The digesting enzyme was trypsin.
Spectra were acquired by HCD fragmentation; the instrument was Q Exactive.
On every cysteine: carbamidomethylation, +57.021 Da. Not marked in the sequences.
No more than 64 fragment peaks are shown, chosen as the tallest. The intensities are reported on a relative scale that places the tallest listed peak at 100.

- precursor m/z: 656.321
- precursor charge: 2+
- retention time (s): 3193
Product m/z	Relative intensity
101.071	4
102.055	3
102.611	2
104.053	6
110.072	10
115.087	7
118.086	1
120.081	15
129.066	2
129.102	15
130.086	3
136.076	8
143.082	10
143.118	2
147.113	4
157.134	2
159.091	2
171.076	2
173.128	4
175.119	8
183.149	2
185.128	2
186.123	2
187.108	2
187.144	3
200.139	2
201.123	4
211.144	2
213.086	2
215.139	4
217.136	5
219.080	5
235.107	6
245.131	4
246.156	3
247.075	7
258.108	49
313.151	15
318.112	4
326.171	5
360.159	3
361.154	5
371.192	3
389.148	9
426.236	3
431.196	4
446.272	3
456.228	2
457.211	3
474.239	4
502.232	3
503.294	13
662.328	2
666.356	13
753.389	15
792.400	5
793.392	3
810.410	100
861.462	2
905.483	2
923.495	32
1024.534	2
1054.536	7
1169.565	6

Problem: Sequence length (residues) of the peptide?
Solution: Residue count: 13.

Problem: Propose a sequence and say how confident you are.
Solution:
1) AADMLGSYGSLAR 99%

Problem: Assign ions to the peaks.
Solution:
imm. M 104.053
a2 115.087
imm. Y 136.076
b2 143.082
internal LA-CO 157.134
internal SL-CO 173.128
y1 175.119
internal LA 185.128
internal SL 201.123
internal ML-CO 217.136
internal DM-CO 219.080
internal ML 245.131
y2 246.156
internal DM 247.075
b3 258.108
internal ADM 318.112
internal DML 360.159
a4 361.154
b4 389.148
internal ADML 431.196
y4 446.272
a5 474.239
b5 502.232
y5 503.294
y6 666.356
y7 753.389
y8-H2O 792.400
y8 810.410
y9-H2O 905.483
y9 923.495
y10 1054.536
y11 1169.565

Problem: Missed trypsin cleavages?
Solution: Missed cleavages: none.